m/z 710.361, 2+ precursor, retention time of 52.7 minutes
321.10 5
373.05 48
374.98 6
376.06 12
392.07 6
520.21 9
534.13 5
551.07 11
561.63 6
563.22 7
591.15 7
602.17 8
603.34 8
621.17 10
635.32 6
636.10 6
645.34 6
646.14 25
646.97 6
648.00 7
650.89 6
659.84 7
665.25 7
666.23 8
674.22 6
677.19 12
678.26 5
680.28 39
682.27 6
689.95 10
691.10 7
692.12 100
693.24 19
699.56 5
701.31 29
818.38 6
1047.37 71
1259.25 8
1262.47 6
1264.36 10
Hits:
- (+304.21)-ANQAENDPTR	probable
Modifications: a TMTpro tag on the N-terminus | Chemical formula: C51[13C]7H95N17[15N]2O22 | Cleavages seen: 3 of 9 | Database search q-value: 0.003 | Source protein: Nuclear receptor corepressor 1 (NCOR1, O75376) | Residues: 1999-2008 | Species: Homo sapiens | Neutral mass: 1418.707 Da
Interpreted peaks:
m/z 373.05: y(3)
m/z 376.06: b(1)
m/z 602.17: y(5)
m/z 701.31: p-H2O(2+)
m/z 818.38: b(5)
m/z 1047.37: b(7)

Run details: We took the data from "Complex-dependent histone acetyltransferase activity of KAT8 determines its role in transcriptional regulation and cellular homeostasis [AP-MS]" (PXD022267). This one is from Homo sapiens. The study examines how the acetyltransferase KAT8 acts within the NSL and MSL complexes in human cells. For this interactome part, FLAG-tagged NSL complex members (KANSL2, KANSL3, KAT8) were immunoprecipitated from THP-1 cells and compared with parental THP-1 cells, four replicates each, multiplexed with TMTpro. Sample details: strain: THP-1; material: cells, anti-FLAG immunoprecipitate; treatment: anti-FLAG pull-down; mixed bait: parental, FLAG-KANSL2, FLAG-KANSL3, FLAG-KAT8. Enzyme used for proteolysis: trypsin. Note that the data were acquired on Orbitrap Fusion Lumos with CID fragmentation. Low-resolution MS/MS; allow 0.5 m/z on fragment masses.